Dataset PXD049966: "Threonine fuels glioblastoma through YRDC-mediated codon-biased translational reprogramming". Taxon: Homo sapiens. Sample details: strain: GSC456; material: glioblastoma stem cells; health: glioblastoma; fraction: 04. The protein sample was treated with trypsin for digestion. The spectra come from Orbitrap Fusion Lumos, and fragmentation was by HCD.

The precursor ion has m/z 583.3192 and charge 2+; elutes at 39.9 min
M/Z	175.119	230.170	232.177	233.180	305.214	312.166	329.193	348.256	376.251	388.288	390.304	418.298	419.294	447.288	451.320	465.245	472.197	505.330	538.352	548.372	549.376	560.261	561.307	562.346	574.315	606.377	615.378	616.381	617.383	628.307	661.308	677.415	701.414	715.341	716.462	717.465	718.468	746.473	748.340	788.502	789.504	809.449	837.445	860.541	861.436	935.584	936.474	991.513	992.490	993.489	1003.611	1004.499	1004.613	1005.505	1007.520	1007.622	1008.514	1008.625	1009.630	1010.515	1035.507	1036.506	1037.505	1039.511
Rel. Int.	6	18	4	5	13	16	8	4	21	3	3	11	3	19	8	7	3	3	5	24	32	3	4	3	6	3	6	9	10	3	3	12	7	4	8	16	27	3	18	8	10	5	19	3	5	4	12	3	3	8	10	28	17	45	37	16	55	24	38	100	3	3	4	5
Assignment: (tmtpro)-LSTAC(cam)PGR
Confidence: 90%
PTMs: a TMTpro tag on the N-terminus and carbamidomethylation on C5
Theoretical neutral mass: 1164.6246 Da
Precursor error: -0.6 ppm
Matched intensity: 16%
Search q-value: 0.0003
Protein match: Exportin-2 (CSE1L, P55060)
Position in protein: 935-942
Neutral mass: 1164.624 Da
Interpreted peaks:
837.445  b5
748.340  y7
312.166  y3-NH3
305.214  intact tag
677.415  b4
418.298  b1
329.193  y3
175.119  y1
574.315  parent-H2O++
809.449  a5
505.330  b2
606.377  b3
560.261  y5
390.304  a1
472.197  y4-NH3
991.513  b7
661.308  y6